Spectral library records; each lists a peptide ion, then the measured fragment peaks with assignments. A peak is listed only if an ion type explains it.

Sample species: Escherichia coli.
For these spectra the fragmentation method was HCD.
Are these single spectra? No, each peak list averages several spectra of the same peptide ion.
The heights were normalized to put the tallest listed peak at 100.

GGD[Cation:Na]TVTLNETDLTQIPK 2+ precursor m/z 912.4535
129.10 | 23 [y1-H2O] / 130.09 | 7 [y1-NH3]
147.11 | 14 [y1] / 226.15 | 15 [y2-H2O]
230.11 | 9 [internal-TQ] / 244.09 | 9 [internal-NE]
244.17 | 91 [y2] / 252.06 | 6 [b3]
325.11 | 29 [a4] / 335.10 | 100 [b4-H2O]
353.11 | 76 [b4] / 357.25 | 19 [y3]
424.18 | 7 [a5] / 434.17 | 43 [b5-H2O]
452.18 | 25 [b5] / 460.17 | 5 [internal-NETD]
485.31 | 8 [y4] / 535.22 | 84 [b6-H2O]
553.22 | 31 [b6] / 586.36 | 12 [y5]
648.30 | 21 [b7-H2O] / 699.44 | 9 [y6]
814.47 | 9 [y7] / 909.40 | 6 [b9]
915.51 | 16 [y8] / 993.42 | 10 [b10-NH3]
1044.56 | 9 [y9] / 1141.58 | 5 [y10-NH3]
1158.60 | 23 [y10] / 1271.69 | 8 [y11]
1372.72 | 15 [y12]
Chance of being right: 99%

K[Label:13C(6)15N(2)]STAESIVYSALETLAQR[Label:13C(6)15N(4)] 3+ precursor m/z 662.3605
101.07 | 6 [immonium Q] / 102.05 | 8 [immonium E]
136.08 | 100 [immonium Y] / 159.08 | 5 [internal-SA]
173.09 | 5 [internal-TA] / 173.13 | 7 [internal-SI-CO]
185.16 | 24 [internal-IV-CO] / 187.14 | 9 [internal-TL-CO]
200.10 | 10 [internal-AQ] / 201.12 | 9 [internal-SI]
213.16 | 9 [internal-IV] / 215.14 | 15 [internal-TL]
217.08 | 7 [internal-ES] / 243.13 | 12 [internal-LE]
313.18 | 15 [y2] / 384.22 | 38 [y3]
497.31 | 26 [y4] / 525.27 | 10 [b5]
594.30 | 11 [b6-H2O] / 598.35 | 66 [y5]
612.31 | 18 [b6] / 697.40 | 10 [a7]
707.38 | 13 [b7-H2O] / 709.38 | 18 [y6-H2O]
725.39 | 47 [b7] / 727.40 | 69 [y6]
796.46 | 5 [a8] / 806.45 | 8 [b8-H2O]
822.47 | 5 [y7-H2O] / 824.46 | 41 [b8]
840.48 | 37 [y7] / 911.52 | 17 [y8]
987.52 | 5 [b9] / 998.55 | 20 [y9]
1056.54 | 6 [b10-H2O] / 1145.59 | 5 [b11]
1161.61 | 8 [y10]
Chance of being right: 99%

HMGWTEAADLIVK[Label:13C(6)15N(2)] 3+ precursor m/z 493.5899
102.06 | 52 [immonium E] / 104.05 | 5 [immonium M]
110.07 | 100 [immonium H] / 137.12 | 28 [y1-H2O]
155.13 | 39 [y1] / 159.09 | 14 [immonium W]
236.18 | 5 [y2-H2O] / 241.11 | 15 [a2]
254.19 | 37 [y2] / 258.11 | 51 [internal-AAD]
269.11 | 80 [b2] / 300.15 | 30 [internal-ADL]
308.12 | 34 [b3-H2O] / 326.13 | 16 [b3]
342.20 | 11 [internal-DLI] / 367.28 | 11 [y3]
371.19 | 21 [internal-AADL] / 413.24 | 9 [internal-ADLI]
480.36 | 10 [y4] / 484.21 | 12 [a4]
484.28 | 5 [y9++] / 512.21 | 6 [b4]
595.24 | 19 [b5-H2O] / 595.39 | 10 [y5]
613.25 | 4 [b5] / 666.43 | 11 [y6]
737.46 | 7 [y7] / 742.29 | 5 [b6]
Chance of being right: 99%

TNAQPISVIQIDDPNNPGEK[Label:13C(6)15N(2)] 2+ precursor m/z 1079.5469
101.07 | 15 [immonium Q] / 137.12 | 20 [y1-H2O]
155.08 | 9 [internal-PG] / 155.13 | 10 [y1]
183.15 | 35 [internal-PI-CO] / 185.16 | 10 [internal-VI-CO]
186.09 | 10 [internal-NA] / 187.11 | 7 [internal-SV]
199.07 | 8 [b2-NH3] / 200.10 | 11 [internal-AQ]
201.12 | 14 [internal-IS] / 211.14 | 20 [internal-PI]
213.16 | 15 [internal-VI] / 216.10 | 100 [b2]
229.12 | 7 [internal-ID] / 269.12 | 7 [b3-H2O]
270.11 | 7 [b3-NH3] / 280.16 | 23 [internal-PIS-H2O]
284.12 | 15 [internal-PGE] / 287.13 | 61 [b3]
298.18 | 25 [internal-PIS] / 341.19 | 10 [y3]
397.24 | 18 [internal-PISV] / 398.17 | 12 [b4-NH3]
415.19 | 10 [b4] / 420.23 | 8 [y4-H2O]
438.24 | 83 [y4] / 535.26 | 7 [y5-NH3]
552.29 | 16 [y5] / 746.35 | 14 [y7-NH3]
763.38 | 82 [y7] / 878.41 | 11 [y8]
993.43 | 10 [y9] / 1106.52 | 7 [y10]
Chance of being right: 99%

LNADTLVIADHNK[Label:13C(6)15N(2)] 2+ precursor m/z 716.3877
110.07 | 100 [immonium H] / 137.12 | 67 [y1-H2O]
211.11 | 22 [b2-NH3] / 228.13 | 52 [b2]
269.17 | 23 [y2] / 299.17 | 16 [b3]
406.23 | 45 [y3] / 521.25 | 15 [y4]
592.29 | 22 [y5] / 705.37 | 31 [y6]
804.44 | 21 [y7]
Chance of being right: 99%